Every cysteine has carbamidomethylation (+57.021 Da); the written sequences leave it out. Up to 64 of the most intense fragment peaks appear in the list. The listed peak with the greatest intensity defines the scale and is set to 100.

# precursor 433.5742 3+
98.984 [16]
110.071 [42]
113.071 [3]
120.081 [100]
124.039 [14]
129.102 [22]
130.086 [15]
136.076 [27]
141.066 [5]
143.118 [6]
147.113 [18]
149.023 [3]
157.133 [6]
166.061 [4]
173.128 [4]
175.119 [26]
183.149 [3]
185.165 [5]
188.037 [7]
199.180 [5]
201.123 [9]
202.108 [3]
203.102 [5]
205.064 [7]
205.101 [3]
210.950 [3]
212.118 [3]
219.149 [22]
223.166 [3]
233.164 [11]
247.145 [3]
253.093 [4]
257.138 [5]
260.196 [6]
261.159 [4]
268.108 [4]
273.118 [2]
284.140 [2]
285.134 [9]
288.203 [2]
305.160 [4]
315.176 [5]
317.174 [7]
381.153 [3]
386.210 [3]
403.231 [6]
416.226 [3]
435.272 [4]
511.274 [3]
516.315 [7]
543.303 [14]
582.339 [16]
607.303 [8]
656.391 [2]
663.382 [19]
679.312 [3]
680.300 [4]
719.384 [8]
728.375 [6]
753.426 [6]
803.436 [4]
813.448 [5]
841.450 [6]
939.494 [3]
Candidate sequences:
#1 FVLAN(deam)HQDLLK (0.60)
#2 other (0.40)
Fragment ions:
98.984 [16] ?
110.071 [42] Imm-H
113.071 [3] ?
120.081 [100] Imm-F
124.039 [14] ?
129.102 [22] y1-H2O+
130.086 [15] y1-NH3+
136.076 [27] ?
141.066 [5] ?
143.118 [6] ?
147.113 [18] y1+
149.023 [3] ?
157.133 [6] ?
166.061 [4] ?
173.128 [4] ?
175.119 [26] ?
183.149 [3] ?
185.165 [5] ?
188.037 [7] ?
199.180 [5] ?
201.123 [9] ?
202.108 [3] ?
203.102 [5] ?
205.064 [7] ?
205.101 [3] ?
210.950 [3] ?
212.118 [3] ?
219.149 [22] a2+
223.166 [3] ?
233.164 [11] ?
247.145 [3] b2+
253.093 [4] ?
257.138 [5] ?
260.196 [6] y2+
261.159 [4] ?
268.108 [4] ?
273.118 [2] ?
284.140 [2] ?
285.134 [9] ?
288.203 [2] ?
305.160 [4] ?
315.176 [5] ?
317.174 [7] ?
381.153 [3] internal-N(deam)HQ
386.210 [3] ?
403.231 [6] ?
416.226 [3] ?
435.272 [4] ?
511.274 [3] ?
516.315 [7] ?
543.303 [14] ?
582.339 [16] ?
607.303 [8] ?
656.391 [2] ?
663.382 [19] ?
679.312 [3] ?
680.300 [4] ?
719.384 [8] ?
728.375 [6] ?
753.426 [6] y6+
803.436 [4] ?
813.448 [5] ?
841.450 [6] ?
939.494 [3] y8+

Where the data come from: The analysed material came from Schistosoma mansoni. Conditions of this sample: material: male head; time: adult, 45 days after mouse infection; sex: male. Cleavage enzyme: trypsin.